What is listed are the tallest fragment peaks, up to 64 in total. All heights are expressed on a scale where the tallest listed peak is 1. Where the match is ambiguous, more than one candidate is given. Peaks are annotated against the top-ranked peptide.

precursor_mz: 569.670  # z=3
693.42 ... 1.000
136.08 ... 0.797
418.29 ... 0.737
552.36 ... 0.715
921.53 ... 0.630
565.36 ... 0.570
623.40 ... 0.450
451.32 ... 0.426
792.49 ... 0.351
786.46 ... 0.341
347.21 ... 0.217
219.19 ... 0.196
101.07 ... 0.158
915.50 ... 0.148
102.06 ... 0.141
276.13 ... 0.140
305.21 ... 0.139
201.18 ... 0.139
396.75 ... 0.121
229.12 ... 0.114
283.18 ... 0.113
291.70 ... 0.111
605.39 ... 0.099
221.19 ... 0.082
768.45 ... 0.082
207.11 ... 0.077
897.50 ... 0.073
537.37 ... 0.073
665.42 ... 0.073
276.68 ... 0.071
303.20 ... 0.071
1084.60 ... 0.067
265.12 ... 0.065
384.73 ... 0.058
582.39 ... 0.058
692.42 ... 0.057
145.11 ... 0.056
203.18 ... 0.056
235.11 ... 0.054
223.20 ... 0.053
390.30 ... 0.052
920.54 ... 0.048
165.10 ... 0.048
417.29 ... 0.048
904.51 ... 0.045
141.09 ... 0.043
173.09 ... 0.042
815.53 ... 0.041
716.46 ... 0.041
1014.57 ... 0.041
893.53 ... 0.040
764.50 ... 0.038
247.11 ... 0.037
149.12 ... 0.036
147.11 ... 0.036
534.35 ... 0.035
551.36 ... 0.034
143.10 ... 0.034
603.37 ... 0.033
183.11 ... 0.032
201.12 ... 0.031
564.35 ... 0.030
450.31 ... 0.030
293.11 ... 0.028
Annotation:
- 451.32: y1
- 552.36: y2
- 276.68: y2++
- 623.40: y3
- 786.46: y4
- 915.50: y5
- 1014.57: y6
- 418.29: b1
- 565.36: b2
- 693.42: b3
- 792.49: b4
- 921.53: b5
- 1084.60: b6
- 534.35: y2-H2O
- 605.39: y3-H2O
- 303.20: y3-H2O++
- 768.45: y4-H2O
- 384.73: y4-H2O++
- 897.50: y5-H2O
- 904.51: b5-NH3
- 390.30: a1
- 537.37: a2
- 665.42: a3
- 173.09: int(AT)
- 201.12: int(VE-CO)
- 207.11: int(YA-CO)
- 229.12: int(VE)
- 235.11: int(YA)
- 276.13: int(FQ)
- 101.07: immonium Q
- 102.06: immonium E
- 136.08: immonium Y
- 305.21: whole tag
Proposed sequence: [iTRAQ8plex]-LFQVEYATK[iTRAQ8plex]
Confidence: 99%
Elemental formula: C66[13C]14H127N17[15N]2O21 | Theoretical neutral mass: 1705.9864 Da | Cleavages seen: 8 of 8 | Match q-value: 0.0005 | Source protein: Proteasome subunit alpha type (PHATRDRAFT_5685, B7GCR3) | Protein positions: 21-29 | Protein's organism: Phaeodactylum tricornutum

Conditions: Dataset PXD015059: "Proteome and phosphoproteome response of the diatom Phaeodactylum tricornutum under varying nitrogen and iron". The sample originates from Phaeodactylum tricornutum. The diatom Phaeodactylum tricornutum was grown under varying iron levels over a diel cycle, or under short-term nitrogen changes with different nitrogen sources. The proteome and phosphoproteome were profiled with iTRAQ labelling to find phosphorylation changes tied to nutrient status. Sample conditions: material: cells. Digested with trypsin. The instrument was LTQ Orbitrap Velos.